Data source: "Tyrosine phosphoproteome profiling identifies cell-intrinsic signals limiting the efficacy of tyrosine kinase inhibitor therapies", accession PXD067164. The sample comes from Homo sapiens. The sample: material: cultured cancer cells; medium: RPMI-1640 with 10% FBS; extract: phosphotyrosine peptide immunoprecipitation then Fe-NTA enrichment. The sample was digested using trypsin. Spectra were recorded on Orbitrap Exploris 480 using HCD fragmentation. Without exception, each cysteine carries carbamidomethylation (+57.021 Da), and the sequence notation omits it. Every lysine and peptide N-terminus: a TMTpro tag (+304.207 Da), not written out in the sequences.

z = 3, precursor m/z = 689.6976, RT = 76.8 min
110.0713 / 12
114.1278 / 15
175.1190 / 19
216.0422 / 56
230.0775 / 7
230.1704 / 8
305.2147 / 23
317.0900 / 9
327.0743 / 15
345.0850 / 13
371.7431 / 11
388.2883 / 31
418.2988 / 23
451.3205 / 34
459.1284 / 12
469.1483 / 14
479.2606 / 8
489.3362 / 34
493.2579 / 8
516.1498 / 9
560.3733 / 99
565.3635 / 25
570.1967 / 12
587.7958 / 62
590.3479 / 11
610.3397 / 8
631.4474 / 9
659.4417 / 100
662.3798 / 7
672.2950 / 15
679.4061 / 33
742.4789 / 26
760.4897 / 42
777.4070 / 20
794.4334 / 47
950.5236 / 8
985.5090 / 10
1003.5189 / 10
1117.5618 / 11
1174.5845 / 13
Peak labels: y1 +K (451.3205) | y2 +N (565.3635) | y3 +N (679.4061) | y4 +D (794.4334) | y6 +GV (950.5236) | b1 +L (418.2988) | b2 +A (489.3362) | b3 +A (560.3733) | b4 +V (659.4417) | b5 +T (760.4897) | b6 +Y[Phospho] (1003.5189) | b7 +N (1117.5618) | b8 +G (1174.5845) | y3-NH3 (662.3798) | y4-NH3 (777.4070) | b5-H2O (742.4789) | b6-H2O (985.5090) | a4 (631.4474) | DN internal (230.0775) | TY[Phospho]-CO internal (317.0900) | TY[Phospho]-H2O internal (327.0743) | TY[Phospho] internal (345.0850) | TY[Phospho]N internal (459.1284) | TY[Phospho]NG internal (516.1498) | Y(ph) immonium (216.0422) | tag ion (305.2147)
Sequence: LAAVTY[Phospho]NGVDNNK
Match probability: 99%
Lower-ranked matches: -
Chemical formula: C75[13C]14H146N19[15N]4O30P; Error: +0.7 ppm; Matched intensity: 75%; Bond coverage: 12 of 12; Source protein: Septin-7 (SEPTIN7, Q16181); Residues: 314-326; Observed mass: 2066.071 Da; Residues the ladder does not order: none